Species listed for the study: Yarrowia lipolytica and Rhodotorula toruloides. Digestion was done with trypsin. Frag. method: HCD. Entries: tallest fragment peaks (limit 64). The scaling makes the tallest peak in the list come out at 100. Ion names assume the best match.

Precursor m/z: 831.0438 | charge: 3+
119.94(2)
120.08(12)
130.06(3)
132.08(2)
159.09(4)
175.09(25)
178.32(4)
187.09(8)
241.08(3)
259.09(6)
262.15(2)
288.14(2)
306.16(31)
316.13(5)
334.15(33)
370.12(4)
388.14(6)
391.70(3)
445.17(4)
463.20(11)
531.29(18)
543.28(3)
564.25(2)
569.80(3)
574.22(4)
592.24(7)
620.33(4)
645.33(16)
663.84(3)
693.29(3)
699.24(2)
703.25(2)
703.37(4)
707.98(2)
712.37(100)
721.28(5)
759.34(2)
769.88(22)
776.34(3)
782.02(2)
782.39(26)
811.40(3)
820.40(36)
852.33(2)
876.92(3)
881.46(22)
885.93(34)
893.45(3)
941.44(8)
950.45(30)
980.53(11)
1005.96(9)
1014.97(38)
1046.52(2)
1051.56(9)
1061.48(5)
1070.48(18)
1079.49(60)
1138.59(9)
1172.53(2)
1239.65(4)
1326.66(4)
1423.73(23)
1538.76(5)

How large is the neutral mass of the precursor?
2490.110 Da. Working: subtract the proton mass 1.00728 from the m/z, then multiply by 3.

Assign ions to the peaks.
262.15,y2
531.29,y5
645.33,y6
782.39,y7
391.70,y7++
881.46,y8
980.53,y9
1051.56,y10
1138.59,y11
569.80,y11++
1239.65,y12
620.33,y12++
663.84,y13++
1423.73,y14
712.37,y14++
1538.76,y15
769.88,y15++
820.40,y16++
885.93,y17++
950.45,y18++
1014.97,y19++
1079.49,y20++
1172.53,y21++
782.02,y21+++
334.15,b2
463.20,b3
592.24,b4
721.28,b5
852.33,b6
703.37,y14-H2O++
811.40,y16-H2O++
876.92,y17-H2O++
941.44,y18-H2O++
1005.96,y19-H2O++
1070.48,y20-H2O++
306.16,a2
693.29,a5
241.08,int(EE-H2O)
259.09,int(EE)
316.13,int(WE)
370.12,int(EEE-H2O)
388.14,int(EEE)
445.17,int(WEE)
543.28,int(PSTSAV)
120.08,F immonium
159.09,W immonium

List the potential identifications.
#1 FWEEEMTDPSTSAVVHNPTASR: near certain, 99%